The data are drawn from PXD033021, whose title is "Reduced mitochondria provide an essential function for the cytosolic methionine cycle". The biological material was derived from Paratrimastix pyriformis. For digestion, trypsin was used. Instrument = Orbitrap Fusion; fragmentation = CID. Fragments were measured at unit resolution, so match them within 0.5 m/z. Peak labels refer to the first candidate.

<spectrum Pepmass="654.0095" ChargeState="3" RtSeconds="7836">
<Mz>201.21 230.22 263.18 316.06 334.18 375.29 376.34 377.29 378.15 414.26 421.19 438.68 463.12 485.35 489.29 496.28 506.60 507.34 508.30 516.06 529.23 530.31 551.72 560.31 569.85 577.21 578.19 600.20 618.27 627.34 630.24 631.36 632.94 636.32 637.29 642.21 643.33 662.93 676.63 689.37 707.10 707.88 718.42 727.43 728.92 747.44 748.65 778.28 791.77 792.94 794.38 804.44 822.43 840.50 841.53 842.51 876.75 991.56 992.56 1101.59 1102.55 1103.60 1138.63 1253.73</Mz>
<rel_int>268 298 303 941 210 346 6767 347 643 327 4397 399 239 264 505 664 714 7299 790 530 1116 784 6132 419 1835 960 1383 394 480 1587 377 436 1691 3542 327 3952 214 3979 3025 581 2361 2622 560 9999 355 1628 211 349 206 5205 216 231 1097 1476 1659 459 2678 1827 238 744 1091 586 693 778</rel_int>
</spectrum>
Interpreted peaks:
mz,ion
376.34,y1
507.34,y2
636.32,y3
822.43,y5
485.35,y6 2+
414.26,b2
577.21,b3
676.63,b4
747.44,b5
876.75,b6
438.68,b6 2+
991.56,b7
496.28,b7 2+
1138.63,b8
569.85,b8 2+
1253.73,b9
627.34,b9 2+
662.93,b10 2+
727.43,b11 2+
792.94,b12 2+
489.29,y2-H2O
689.37,y4-H2O
804.44,y5-H2O
718.42,b11-H2O 2+
377.29,y1 iso1
508.30,y2 iso1
637.29,y3 iso1
992.56,b7 iso1
Best hit: (+229.16)-LAYVAEDFDAEMK(+229.16)
Assignment confidence: confident
PTMs: a TMT 6/10/11-plex tag on the N-terminus and a TMT 6/10/11-plex tag on K13
Theoretical neutral mass: 1959.0065 Da
Error: +0.1 ppm
Bonds covered: 11 of 12
Protein: Actin 2 (PAPYR_5869, A0ABQ8UGT6)
Precursor neutral mass: 1959.007 Da
Order not shown by the fragments: L1-A2